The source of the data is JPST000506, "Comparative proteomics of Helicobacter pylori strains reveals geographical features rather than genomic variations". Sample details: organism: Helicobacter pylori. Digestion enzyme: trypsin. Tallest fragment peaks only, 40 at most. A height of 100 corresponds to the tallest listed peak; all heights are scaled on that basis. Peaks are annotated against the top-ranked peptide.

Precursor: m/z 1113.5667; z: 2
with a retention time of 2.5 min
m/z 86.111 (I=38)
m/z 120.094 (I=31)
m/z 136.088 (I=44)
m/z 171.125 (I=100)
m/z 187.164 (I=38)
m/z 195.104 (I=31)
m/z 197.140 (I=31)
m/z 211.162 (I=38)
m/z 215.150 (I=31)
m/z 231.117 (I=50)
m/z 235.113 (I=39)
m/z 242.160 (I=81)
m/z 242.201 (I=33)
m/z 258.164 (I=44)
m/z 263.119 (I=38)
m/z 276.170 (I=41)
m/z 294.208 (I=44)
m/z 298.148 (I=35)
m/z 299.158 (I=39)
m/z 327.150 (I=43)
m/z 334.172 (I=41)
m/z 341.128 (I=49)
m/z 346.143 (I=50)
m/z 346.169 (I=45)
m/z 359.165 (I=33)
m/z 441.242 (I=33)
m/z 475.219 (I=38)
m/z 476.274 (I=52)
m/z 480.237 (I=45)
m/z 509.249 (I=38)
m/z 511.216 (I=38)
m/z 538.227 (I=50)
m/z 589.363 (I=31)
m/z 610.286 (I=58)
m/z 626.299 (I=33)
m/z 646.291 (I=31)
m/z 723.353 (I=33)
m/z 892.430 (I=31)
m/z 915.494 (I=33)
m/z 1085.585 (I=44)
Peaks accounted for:
476.274	y4
589.363	y5
915.494	y7
1085.585	y9
Interpretation: AVAIPSQDM(+15.99)VLGLYYLSLEK [0.60]
Neutral mass: 2225.119 Da